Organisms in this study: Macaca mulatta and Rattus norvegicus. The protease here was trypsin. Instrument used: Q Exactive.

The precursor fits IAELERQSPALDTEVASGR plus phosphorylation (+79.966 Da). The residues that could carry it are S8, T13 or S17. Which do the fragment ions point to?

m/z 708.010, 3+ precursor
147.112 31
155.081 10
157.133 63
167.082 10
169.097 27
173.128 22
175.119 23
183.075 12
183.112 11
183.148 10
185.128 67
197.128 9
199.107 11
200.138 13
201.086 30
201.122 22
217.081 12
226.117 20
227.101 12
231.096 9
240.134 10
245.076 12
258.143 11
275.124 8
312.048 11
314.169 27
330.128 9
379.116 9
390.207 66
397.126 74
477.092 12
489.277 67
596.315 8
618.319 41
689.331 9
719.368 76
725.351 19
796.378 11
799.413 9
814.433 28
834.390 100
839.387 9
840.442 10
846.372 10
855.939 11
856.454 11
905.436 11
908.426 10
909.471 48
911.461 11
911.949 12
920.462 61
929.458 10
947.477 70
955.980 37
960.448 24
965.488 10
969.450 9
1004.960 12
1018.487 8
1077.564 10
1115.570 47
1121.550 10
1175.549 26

S8 is the modified position, so the peptide reads IAELERQS[Phospho]PALDTEVASGR. A fit to y7 at 719.368, y8 at 834.390 and y9 at 947.477 is obtained with S8 and not with T13. The assignment to S8 agrees with y7 at 719.368, y8 at 834.390 and y9 at 947.477, while the assignment to S17 does not.

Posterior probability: 99%
Annotation:
| m/z | ion |
|---|---|
| 157.133 | a2 |
| 169.097 | PA internal |
| 175.119 | y1 |
| 183.075 | AE-H2O internal |
| 185.128 | b2 |
| 201.086 | AE internal |
| 217.081 | DT internal |
| 231.096 | TE internal |
| 240.134 | VAS-H2O internal |
| 258.143 | VAS internal |
| 314.169 | b3 |
| 390.207 | y4 |
| 489.277 | y5 |
| 618.319 | y6 |
| 719.368 | y7 |
| 799.413 | y15-H3PO4 2+ |
| 834.390 | y8 |
| 839.387 | y15-H2O 2+ |
| 840.442 | b7 |
| 855.939 | y16-H3PO4 2+ |
| 909.471 | b8-H3PO4 |
| 920.462 | y17-H3PO4 2+ |
| 929.458 | y9-H2O |
| 947.477 | y9 |
| 955.980 | y18-H3PO4 2+ |
| 960.448 | y17-H2O 2+ |
| 969.450 | y17 2+ |
| 1004.960 | y18 2+ |
| 1077.564 | b10-H3PO4 |
| 1115.570 | y11 |
| 1175.549 | b10 |